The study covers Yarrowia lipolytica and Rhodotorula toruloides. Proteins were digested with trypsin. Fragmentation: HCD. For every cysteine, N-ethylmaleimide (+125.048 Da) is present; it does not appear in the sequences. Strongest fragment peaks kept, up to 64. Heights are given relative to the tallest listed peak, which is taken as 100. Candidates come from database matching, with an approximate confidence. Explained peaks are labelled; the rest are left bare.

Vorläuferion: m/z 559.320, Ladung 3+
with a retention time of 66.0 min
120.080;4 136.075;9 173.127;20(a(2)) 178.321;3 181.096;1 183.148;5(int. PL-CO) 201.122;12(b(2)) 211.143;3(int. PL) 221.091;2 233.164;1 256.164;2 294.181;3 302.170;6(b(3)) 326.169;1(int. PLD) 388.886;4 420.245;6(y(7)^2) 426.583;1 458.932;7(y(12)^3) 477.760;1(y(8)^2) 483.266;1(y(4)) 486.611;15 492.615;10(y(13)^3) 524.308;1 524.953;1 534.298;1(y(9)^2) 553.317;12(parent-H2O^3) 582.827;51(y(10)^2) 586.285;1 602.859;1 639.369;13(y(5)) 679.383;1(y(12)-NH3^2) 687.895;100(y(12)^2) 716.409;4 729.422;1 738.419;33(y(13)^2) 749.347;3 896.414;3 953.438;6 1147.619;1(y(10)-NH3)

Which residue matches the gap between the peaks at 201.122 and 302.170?
The spacing comes out at 101.048. That corresponds to threonine (T), residue mass 101.048.

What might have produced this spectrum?
SLTPLPLDLSRPNPR
Estimated probability: 99%